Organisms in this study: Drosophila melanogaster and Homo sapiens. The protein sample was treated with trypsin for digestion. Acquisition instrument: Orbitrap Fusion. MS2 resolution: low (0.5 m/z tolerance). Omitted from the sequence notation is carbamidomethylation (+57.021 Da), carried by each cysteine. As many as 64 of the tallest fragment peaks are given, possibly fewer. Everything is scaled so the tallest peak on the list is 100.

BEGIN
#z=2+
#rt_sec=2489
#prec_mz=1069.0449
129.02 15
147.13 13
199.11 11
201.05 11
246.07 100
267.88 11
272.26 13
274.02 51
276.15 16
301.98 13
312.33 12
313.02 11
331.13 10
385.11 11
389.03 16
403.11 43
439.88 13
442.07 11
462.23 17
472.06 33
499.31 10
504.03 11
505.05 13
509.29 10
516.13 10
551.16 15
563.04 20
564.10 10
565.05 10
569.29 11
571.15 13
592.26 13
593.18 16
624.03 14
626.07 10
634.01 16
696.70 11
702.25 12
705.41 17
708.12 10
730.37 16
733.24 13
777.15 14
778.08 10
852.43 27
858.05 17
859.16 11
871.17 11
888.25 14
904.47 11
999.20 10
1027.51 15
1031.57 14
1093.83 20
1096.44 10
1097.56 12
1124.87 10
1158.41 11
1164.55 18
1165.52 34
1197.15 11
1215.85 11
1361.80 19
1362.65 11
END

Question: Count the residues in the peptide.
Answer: Residue count: 18.

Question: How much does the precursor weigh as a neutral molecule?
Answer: The neutral mass is 2136.075 Da, from (m/z − 1.00728) × 2.

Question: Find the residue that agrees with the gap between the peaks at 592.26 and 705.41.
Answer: The gap equals 113.15 and corresponds to leucine or isoleucine (L/I), which has a residue mass of 113.08.

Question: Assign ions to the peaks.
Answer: y_1 +K (147.13) | y_5 (592.26) | y_6 +I (705.41) | y_7 +F (852.43) | y_10 +ALQ (1164.55) | b_2 +CI (274.02) | b_3 +E (403.11) | b_4 +C (563.04) | b_6 +VD (777.15) | y_1-H2O (129.02) | y_2-H2O (276.15) | y_4-NH3 (462.23) | b_3-H2O (385.11) | a_2 (246.07)

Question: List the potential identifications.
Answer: CIECVDPVALQFIINAFK (confidence 0.99)

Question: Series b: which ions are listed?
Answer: b2, b3, b4 and b6.

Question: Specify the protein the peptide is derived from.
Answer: Maternal protein pumilio (pum, P25822, Drosophila melanogaster), residues 1240 to 1257.

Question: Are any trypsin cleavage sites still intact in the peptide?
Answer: None.

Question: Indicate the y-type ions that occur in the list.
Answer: y1, y5, y6, y7 and y10.